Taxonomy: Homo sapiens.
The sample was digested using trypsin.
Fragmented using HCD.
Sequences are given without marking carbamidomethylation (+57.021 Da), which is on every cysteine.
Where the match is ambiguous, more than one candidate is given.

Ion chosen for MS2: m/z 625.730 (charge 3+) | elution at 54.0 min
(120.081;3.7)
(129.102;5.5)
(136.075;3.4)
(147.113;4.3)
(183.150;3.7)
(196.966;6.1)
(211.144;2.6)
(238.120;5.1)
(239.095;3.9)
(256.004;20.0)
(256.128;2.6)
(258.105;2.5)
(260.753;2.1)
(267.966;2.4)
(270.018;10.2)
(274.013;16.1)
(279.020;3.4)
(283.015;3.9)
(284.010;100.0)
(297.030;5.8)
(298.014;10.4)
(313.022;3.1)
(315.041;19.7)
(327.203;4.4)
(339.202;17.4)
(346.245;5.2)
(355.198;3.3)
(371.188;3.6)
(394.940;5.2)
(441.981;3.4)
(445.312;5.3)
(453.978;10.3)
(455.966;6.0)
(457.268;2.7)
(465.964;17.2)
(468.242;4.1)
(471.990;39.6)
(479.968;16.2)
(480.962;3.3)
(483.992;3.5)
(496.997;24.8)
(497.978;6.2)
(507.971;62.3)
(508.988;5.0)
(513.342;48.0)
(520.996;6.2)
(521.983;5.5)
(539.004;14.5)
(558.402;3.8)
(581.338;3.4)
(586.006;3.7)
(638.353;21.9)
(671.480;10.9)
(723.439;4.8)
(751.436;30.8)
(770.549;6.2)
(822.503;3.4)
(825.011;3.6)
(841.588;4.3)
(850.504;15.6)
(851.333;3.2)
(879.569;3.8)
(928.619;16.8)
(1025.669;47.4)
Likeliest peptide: PLQELGLVPSAVLIVAKK - secure, 99%
Modifications: none
Formula: C88H155N21O23
Calculated monoisotopic mass: 1874.1605 Da
Explained intensity: 37%
Protein: UBX domain-containing protein 1 (UBXN1, Q04323)
Organism: Homo sapiens
Neutral mass: 1874.168 Da
Peaks accounted for: 129.102 is y1-H2O | 147.113 is y1 | 183.150 is a2 | 211.144 is b2 | 238.120 is int PSA-H2O | 256.128 is int PSA | 339.202 is b3 | 346.245 is y3 | 355.198 is int VPSA | 445.312 is y4 | 468.242 is b4 | 513.342 is y10^2+ | 558.402 is y5 | 581.338 is b5 | 638.353 is b6 | 671.480 is y6 | 723.439 is a7 | 751.436 is b7 | 770.549 is y7 | 822.503 is a8 | 841.588 is y8 | 850.504 is b8 | 928.619 is y9 | 1025.669 is y10